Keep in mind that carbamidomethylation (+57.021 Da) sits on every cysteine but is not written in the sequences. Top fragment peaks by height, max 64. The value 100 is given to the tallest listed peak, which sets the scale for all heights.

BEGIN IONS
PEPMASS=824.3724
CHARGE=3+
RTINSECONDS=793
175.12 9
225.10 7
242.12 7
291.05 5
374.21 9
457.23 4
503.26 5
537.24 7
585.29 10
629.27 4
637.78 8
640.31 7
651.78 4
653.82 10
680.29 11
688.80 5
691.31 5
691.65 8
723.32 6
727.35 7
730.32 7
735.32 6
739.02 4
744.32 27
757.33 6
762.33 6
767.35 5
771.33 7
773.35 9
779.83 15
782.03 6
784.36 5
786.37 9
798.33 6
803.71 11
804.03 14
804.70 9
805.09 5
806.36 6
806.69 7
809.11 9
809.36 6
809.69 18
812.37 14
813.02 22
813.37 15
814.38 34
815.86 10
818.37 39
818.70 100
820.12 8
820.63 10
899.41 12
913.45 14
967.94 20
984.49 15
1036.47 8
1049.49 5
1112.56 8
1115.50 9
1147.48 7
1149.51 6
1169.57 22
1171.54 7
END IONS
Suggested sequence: [+26.0157]-QSGTHHTESSSHGQAVSSHEQAR - fairly high
Modified residues: an acetaldehyde adduct on the N-terminus
Monoisotopic mass: 2470.0970 Da
Matched intensity: 62%
Bond coverage: 16 of 22
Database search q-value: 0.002
Species: Homo sapiens
Order taken from the database: Q1-S2, G3-T4, T7-E8, Q21-A22
Fragment matches:
m/z 818.70: precursor-NH3+++
m/z 818.37: precursor-H2O+++
m/z 814.38: y7
m/z 744.32: b14++
m/z 1169.57: y11
m/z 967.94: y18++
m/z 984.49: y9
m/z 779.83: b15++
m/z 913.45: y8
m/z 899.41: y17++
m/z 680.29: b13++
m/z 653.82: y12++
m/z 585.29: y11++
m/z 175.12: y1
m/z 374.21: y3
m/z 1115.50: y21++
m/z 1112.56: y10
m/z 1036.47: y19++
m/z 242.12: b2
m/z 225.10: internal SH
m/z 640.31: y5
m/z 771.33: b15-NH3++
m/z 537.24: b5
m/z 727.35: y6
m/z 1147.48: b11-H2O
m/z 757.33: b7-H2O
m/z 735.32: b14-H2O++
m/z 503.26: y4
m/z 784.36: y15++
m/z 651.78: b12++
m/z 457.23: y8++

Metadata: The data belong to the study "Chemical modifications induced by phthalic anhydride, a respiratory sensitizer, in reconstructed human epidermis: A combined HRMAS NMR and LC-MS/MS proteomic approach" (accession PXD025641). The sample originates from Homo sapiens. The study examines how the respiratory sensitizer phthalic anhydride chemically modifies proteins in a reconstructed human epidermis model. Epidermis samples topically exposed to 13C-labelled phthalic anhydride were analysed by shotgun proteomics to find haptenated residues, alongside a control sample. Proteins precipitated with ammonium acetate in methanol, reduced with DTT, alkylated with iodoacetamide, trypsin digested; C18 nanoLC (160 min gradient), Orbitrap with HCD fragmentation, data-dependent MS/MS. The sample: material: reconstructed human epidermis. Proteins were subjected to digestion with trypsin. Spectrometer: Q Exactive HF.